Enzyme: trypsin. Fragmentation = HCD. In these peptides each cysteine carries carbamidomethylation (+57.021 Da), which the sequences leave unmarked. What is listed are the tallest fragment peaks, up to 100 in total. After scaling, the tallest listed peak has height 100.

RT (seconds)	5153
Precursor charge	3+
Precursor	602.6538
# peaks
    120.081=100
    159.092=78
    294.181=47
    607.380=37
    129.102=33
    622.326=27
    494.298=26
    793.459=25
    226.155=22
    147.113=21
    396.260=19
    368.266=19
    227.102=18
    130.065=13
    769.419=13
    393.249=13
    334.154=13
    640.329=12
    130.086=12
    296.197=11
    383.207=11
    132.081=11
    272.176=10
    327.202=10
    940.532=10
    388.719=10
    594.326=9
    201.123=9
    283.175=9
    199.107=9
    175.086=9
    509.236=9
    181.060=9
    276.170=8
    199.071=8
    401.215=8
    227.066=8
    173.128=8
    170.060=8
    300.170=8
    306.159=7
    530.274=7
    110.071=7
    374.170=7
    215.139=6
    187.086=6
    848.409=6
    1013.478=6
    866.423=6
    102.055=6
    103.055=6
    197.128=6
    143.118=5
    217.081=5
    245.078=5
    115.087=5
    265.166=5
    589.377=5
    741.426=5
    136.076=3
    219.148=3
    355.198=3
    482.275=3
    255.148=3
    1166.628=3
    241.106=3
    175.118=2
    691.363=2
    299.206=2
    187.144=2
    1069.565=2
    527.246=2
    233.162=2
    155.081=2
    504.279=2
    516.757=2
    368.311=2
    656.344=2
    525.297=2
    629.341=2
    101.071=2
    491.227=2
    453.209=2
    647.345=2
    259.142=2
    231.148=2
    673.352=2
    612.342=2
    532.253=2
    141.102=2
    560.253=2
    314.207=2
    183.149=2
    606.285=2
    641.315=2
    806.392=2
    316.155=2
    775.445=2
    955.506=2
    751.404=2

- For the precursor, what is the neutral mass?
  1804.940 Da, which is the difference m/z − 1.00728 multiplied by 3.

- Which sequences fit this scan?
  EDPKGIPEFWLTVFK, 0.99

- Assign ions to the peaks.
  y1: 147.113
y2: 294.181
y3: 393.249
y3(2+): 197.128
y4: 494.298
y5: 607.380
y6: 793.459
y7: 940.532
y8: 1069.565
y9: 1166.628
b2: 245.078
b5: 527.246
b6: 640.329
b8: 866.423
y1-18: 129.102
y1-17: 130.086
y2-18: 276.170
y6-18: 775.445
y6-17(2+): 388.719
b2-18: 227.066
b4-17(2+): 227.102
b5-18: 509.236
b8-18: 848.409
a1: 102.055
a2: 217.081
internal TV-28: 173.128
internal LT-28: 187.144
internal TV: 201.123
internal LT: 215.139
internal PK: 226.155
internal WL-28: 272.176
internal PKG: 283.175
internal LTV-18: 296.197
internal KGI: 299.206
internal WL: 300.170
internal FW-28: 306.159
internal LTV: 314.207
internal FW: 334.154
internal PEF: 374.170
internal WLT-18: 383.207
internal PKGI: 396.260
internal WLT: 401.215
internal PEFW: 560.253
F immonium: 120.081
W immonium: 159.092

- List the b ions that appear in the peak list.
  b2, b5, b6 and b8.

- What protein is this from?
  Nucleosome assembly protein 1-like 1 (NAP1L1, P55209), residues 162 to 176.

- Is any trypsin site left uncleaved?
  Number missed: 1, directly after K4.

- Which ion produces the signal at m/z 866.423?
  The peak at m/z 866.423 is b8: the first 8 residues (EDPKGIPE), charge 1+.